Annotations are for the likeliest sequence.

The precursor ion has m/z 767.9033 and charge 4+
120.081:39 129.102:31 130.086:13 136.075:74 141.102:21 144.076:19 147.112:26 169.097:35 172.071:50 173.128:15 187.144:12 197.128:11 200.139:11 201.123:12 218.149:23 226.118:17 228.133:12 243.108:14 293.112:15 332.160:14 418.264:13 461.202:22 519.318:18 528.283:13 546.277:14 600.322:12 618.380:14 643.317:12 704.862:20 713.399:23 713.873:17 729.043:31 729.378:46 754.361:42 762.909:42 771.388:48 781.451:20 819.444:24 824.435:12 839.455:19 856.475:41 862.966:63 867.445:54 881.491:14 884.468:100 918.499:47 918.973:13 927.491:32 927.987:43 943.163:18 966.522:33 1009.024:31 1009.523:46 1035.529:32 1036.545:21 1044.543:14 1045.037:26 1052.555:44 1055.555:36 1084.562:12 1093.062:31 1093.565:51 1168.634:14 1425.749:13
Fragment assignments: 120.081 imm. F; 129.102 y1-H2O; 130.086 y1-NH3; 136.075 imm. Y; 141.102 PA-CO internal; 144.076 a1; 147.112 y1; 169.097 PA internal; 172.071 b1; 200.139 y2-H2O; 201.123 y2-NH3; 218.149 y2; 226.118 PQ internal; 228.133 VQ internal; 243.108 b2; 293.112 YE internal; 332.160 PAY internal; 418.264 y4; 461.202 PAYE internal; 519.318 y5; 528.283 y9(2+); 546.277 b4; 618.380 y6; 704.862 y12-NH3(2+); 729.043 y19(3+); 729.378 y19(3+) isotope; 754.361 b6-NH3; 762.909 y13(2+); 771.388 b6; 781.451 y7; 819.444 y14(2+); 856.475 a7; 862.966 y15(2+); 867.445 b7-NH3; 884.468 b7; 918.499 y8; 918.973 y16-NH3(2+); 927.491 y16(2+); 927.987 y16(2+) isotope; 966.522 y25(3+); 1009.024 y17(2+); 1009.523 y17(2+) isotope; 1035.529 b9-NH3; 1044.543 y18(2+); 1045.037 y18(2+) isotope; 1052.555 b9; 1055.555 y9; 1084.562 y19-NH3(2+); 1093.062 y19(2+); 1093.565 y19(2+) isotope; 1168.634 y10; 1425.749 y12
Sequences that fit: {"(carb)-QAFRPQLPAYESLVQEIHHYVTSIAK": "99%"}
Mods: carbamylation on the N-terminus | Error: -1.3 ppm | Matched intensity: 89% | Bond coverage: 21 of 25 | Protein: Midasin (MDN1, Q9NU22) | Residues: 3314-3339 | Neutral mass: 3067.584 Da | Order not fixed by the main ion series: F3-R4, P5-Q6, Q15-E16, S23-I24

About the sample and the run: Sample organism: Homo sapiens. The sample: run type: fraction series; strain: HEK293; material: cells; dose: 1 mg peptide; fraction: 04. The sample was digested using trypsin. Fragmentation = HCD.